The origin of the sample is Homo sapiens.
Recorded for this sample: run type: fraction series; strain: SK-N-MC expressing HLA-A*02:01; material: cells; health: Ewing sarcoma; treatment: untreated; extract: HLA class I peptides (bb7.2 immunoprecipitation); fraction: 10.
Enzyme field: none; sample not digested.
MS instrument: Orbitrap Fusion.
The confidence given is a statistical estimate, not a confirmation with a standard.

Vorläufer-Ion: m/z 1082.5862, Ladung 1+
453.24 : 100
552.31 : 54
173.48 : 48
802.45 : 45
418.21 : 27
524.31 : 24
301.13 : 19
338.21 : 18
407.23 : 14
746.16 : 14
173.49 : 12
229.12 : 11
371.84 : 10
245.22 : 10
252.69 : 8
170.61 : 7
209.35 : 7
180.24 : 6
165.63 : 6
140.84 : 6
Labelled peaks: 418.21 y3 +HYV, 338.21 b3 +(-17.03)-QLL, 453.24 b4 +D, 552.31 b5 +V, 802.45 b7 +IH, 524.31 a5, 229.12 int LD, 301.13 int HY
Leading candidate: (-17.03)-QLLDVIHYV, 0.99
Molecular formula: C52H79N11O14
Monoisotopic mass: 1081.5808 Da
Precursor error: -1.7 ppm
Matched intensity: 67%
Bonds covered: 5 of 8
From protein: Tyrosine-protein phosphatase non-receptor type 13 (PTPN13, Q12923)